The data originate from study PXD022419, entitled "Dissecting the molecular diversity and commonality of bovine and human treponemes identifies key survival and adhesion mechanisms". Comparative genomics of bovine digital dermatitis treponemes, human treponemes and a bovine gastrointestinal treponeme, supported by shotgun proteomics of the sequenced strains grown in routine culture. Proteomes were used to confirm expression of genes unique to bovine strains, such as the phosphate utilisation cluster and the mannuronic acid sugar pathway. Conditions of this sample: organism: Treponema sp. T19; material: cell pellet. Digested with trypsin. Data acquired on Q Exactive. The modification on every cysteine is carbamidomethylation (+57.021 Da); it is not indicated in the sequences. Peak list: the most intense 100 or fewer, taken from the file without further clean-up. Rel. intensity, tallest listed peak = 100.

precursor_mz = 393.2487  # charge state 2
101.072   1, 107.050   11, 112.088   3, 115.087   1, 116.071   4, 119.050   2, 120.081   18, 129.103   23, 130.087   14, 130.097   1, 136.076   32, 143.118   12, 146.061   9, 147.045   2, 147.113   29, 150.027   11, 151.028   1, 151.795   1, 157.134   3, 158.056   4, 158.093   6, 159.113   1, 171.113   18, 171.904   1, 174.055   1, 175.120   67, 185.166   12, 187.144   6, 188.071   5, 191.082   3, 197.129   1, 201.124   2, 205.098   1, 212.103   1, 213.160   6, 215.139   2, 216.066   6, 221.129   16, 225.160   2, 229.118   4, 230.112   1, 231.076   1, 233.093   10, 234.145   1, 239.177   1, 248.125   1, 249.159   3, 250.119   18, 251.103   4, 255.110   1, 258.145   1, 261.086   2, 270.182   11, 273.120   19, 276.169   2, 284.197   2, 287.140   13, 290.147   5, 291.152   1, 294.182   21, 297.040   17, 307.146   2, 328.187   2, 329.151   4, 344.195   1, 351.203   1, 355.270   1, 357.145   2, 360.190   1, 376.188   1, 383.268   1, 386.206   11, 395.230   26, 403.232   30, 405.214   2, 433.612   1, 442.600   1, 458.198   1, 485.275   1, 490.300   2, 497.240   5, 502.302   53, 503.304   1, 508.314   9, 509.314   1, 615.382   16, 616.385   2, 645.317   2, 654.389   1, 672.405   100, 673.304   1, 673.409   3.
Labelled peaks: 175.120 = y1, 290.147 = y2, 403.232 = y3, 502.302 = y4, 615.382 = y5, 672.405 = y6, 171.113 = b2, 284.197 = b3, 383.268 = b4, 158.093 = y1-17, 273.120 = y2-17, 386.206 = y3-17, 485.275 = y4-17, 143.118 = a2, 355.270 = a4, 185.166 = int IV-28, 201.124 = int ID-28, 213.160 = int IV, 229.118 = int ID, 270.182 = int GIV, 328.187 = int VID, 112.088 = imm R-17, 291.152 = y2+i, 503.304 = y4+i, 616.385 = y5+i, 673.409 = y6+i
Putative IDs:
1) IGIVIDR (99%)
PTMs: none
Molecular formula: C35H64N10O10
Calculated monoisotopic mass: 784.4807 Da
Error: +2.7 ppm
Backbone bonds with an ion: 6 of 6
Source protein: Chemotaxis protein CheW (HMPREF9195_01884, A0AA87NQJ6)
Measured neutral mass: 784.483 Da